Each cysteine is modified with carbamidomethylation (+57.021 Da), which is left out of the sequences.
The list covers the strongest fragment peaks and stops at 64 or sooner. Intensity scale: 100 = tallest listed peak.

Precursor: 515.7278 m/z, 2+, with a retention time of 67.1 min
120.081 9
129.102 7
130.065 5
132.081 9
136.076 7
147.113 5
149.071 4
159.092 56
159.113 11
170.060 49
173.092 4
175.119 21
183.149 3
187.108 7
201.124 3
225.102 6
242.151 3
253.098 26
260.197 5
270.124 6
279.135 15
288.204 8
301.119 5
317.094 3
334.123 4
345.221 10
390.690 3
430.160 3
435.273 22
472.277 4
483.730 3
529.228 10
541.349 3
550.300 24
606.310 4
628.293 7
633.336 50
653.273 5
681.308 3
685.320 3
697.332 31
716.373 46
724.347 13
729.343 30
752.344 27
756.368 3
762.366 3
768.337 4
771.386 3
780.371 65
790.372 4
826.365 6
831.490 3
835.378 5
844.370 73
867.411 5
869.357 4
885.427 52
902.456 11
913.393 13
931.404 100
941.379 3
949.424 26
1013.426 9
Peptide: WM(+15.99)M(+15.99)DFIR
Probability: 99%
Modifications: oxidation on M2 and oxidation on M3 | Elemental formula: C46H67N11O12S2 | Error: -0.2 ppm | Matched intensity: 39% | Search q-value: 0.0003 | Neutral mass: 1029.441 Da
Fragment annotation:
120.081 9 imm. F
129.102 7 ?
130.065 5 ?
132.081 9 ?
136.076 7 ?
147.113 5 ?
149.071 4 ?
159.092 56 imm. W
159.113 11 ?
170.060 49 ?
173.092 4 ?
175.119 21 y(1)
183.149 3 ?
187.108 7 ?
201.124 3 ?
225.102 6 ?
242.151 3 ?
253.098 26 ?
260.197 5 ?
270.124 6 b(2)-CH4SO
279.135 15 ?
288.204 8 y(2)
301.119 5 ?
317.094 3 ?
334.123 4 b(2)
345.221 10 ?
390.690 3 ?
430.160 3 ?
435.273 22 y(3)
472.277 4 ?
483.730 3 p-CH4SO 2+
529.228 10 ?
541.349 3 ?
550.300 24 y(4)
606.310 4 ?
628.293 7 ?
633.336 50 y(5)-CH4SO
653.273 5 ?
681.308 3 ?
685.320 3 ?
697.332 31 y(5)
716.373 46 ?
724.347 13 ?
729.343 30 ?
752.344 27 ?
756.368 3 ?
762.366 3 ?
768.337 4 ?
771.386 3 ?
780.371 65 y(6)-CH4SO
790.372 4 ?
826.365 6 y(6)-H2O
831.490 3 ?
835.378 5 ?
844.370 73 y(6)
867.411 5 ?
869.357 4 ?
885.427 52 ?
902.456 11 ?
913.393 13 ?
931.404 100 ?
941.379 3 ?
949.424 26 ?
1013.426 9 ?

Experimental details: Sample details: organism: Cuerna striata; material: spermatostyles (pooled from several males); extract: SDS-PAGE gel slice, in-gel tryptic digest; fraction: gel slice 3. Proteins were proteolysed with trypsin. The experiment used Orbitrap Fusion Lumos as its mass spectrometer.